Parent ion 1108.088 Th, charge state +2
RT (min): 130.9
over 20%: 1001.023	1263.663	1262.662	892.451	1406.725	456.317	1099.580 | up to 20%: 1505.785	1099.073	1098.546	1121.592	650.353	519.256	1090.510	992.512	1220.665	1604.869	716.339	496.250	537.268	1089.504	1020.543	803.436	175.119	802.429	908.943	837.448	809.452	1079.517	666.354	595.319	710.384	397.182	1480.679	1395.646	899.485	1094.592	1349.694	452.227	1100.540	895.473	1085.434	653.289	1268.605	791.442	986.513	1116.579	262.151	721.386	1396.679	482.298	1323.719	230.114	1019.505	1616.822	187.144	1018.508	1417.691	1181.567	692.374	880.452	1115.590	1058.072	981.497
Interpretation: TLPNGQVVGEVTKPETINYR 0.99
PTMs: none | Chemical formula: C97H159N27O32 | Intensity explained: 51% | Bonds covered: 13 of 19 | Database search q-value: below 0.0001
Explained peaks: y1 = 175.119; a2 = 187.144; internal PNGQ = 397.182; y3 = 452.227; internal PNGQV = 496.250; internal PNGQVV = 595.319; y5 = 666.354; b7-H2O = 692.374; b7 = 710.384; b8-H2O = 791.442; b8 = 809.452; y7 = 892.451; y16^2 = 895.473; y18-NH3^2 = 992.512; y18^2 = 1001.023; y8 = 1020.543; b11 = 1094.592; precursor-H2O^2 = 1099.073; precursor-NH3^2 = 1099.580; y9 = 1121.592; y10 = 1220.665; b13 = 1323.719; y11 = 1349.694; y12 = 1406.725; y13 = 1505.785; y14 = 1604.869

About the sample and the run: Sample details: organism: Synechococcus; treatment: cyanophage infection. The digestion used trypsin. Fragmentation by HCD; spectra measured on Q Exactive.